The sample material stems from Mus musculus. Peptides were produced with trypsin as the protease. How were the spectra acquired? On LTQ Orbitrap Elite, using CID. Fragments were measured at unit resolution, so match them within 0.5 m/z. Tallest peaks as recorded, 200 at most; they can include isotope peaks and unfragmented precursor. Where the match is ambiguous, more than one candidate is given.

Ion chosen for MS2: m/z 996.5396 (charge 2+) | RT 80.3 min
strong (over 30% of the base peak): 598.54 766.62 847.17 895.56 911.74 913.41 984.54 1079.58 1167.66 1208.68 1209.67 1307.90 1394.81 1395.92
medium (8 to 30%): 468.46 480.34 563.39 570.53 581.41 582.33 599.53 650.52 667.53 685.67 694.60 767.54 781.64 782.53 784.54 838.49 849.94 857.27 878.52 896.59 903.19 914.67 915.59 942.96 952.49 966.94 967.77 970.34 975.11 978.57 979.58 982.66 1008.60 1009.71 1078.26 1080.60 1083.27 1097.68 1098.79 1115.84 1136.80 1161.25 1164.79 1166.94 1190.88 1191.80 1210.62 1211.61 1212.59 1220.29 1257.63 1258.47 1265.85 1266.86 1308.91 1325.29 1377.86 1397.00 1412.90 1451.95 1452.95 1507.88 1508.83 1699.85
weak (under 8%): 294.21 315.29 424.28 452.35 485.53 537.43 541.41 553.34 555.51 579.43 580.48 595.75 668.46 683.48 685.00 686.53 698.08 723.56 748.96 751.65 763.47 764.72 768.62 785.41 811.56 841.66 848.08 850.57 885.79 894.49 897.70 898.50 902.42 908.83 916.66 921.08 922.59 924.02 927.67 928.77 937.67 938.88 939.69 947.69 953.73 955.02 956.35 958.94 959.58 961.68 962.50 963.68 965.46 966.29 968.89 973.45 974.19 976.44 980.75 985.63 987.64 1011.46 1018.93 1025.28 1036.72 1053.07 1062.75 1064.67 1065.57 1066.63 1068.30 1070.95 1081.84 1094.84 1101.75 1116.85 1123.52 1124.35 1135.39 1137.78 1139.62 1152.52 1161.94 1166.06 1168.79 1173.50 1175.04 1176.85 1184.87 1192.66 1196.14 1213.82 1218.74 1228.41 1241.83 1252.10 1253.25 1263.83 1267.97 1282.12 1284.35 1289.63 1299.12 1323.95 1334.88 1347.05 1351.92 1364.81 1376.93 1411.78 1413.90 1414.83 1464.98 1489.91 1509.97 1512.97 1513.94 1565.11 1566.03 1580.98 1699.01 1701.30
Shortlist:
1. AVEK[Carbamidomethyl]LSVEALNSLTGEFK | 0.70
2. something unlisted | 0.30
Assigned peaks:
294.21  y_2
480.34  y_4
563.39  y_5-H2O
570.53  a_5
581.41  y_5 or b_5-NH3
598.54  b_5
599.53  b_5 isotope
667.53  b_6-H2O
694.60  y_6
763.47  y_7-H2O
766.62  b_7-H2O
781.64  y_7
784.54  b_7
785.41  b_7 isotope
847.17  y_15^2
878.52  y_8-NH3
895.56  y_8
911.74  y_16^2
913.41  b_8
984.54  b_9
985.63  b_9 isotope
1008.60  y_9
1009.71  y_9 isotope
1079.58  y_10
1080.60  y_10 isotope
1097.68  b_10
1098.79  b_10 isotope
1208.68  y_11
1209.67  y_11 isotope
1307.90  y_12
1308.91  y_12 isotope
1394.81  y_13
1395.92  y_13 isotope
1411.78  b_13
1489.91  y_14-H2O
1507.88  y_14
1508.83  y_14 isotope
1512.97  b_14
1699.01  b_16